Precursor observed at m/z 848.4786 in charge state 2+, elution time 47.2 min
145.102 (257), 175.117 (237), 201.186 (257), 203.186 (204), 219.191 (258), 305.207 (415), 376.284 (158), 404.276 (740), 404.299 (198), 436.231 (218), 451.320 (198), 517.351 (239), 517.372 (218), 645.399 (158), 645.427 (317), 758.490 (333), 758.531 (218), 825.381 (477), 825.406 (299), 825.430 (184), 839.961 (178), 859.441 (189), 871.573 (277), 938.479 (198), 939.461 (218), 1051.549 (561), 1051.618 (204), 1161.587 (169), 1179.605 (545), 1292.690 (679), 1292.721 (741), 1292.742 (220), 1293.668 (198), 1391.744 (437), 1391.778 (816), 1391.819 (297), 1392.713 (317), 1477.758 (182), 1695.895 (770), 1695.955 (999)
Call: (itraq8)-VLQIIPYEFNR
Est. probability: 99%
Other contenders: none close
Elemental formula: C73[13C]7H126N19[15N]O20
Calculated mass: 1694.9662 Da
Cleavages seen: 7 of 10
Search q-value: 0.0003
Source protein: Receptor-type tyrosine-protein phosphatase alpha (PTPRA, A0ABI7Y1Q9)
Residues: 584-594
Neutral mass: 1694.943 Da
Assignments: 175.12 [y1] | 376.28 [a1] | 404.28 [b1] | 436.23 [y3] | 517.37 [b2] | 645.43 [b3] | 758.49 [b4] | 825.38 [y6] | 839.96 [precursor-17^2] | 871.57 [b5] | 938.48 [y7] | 1051.55 [y8] | 1161.59 [y9-18] | 1179.61 [y9] | 1292.69 [y10] | 1695.96 [precursor]

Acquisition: The analysed material came from Felis catus. Conditions of this sample: time: 7 days post-infection. Digestion was done with trypsin. The peptides were measured on TripleTOF 5600.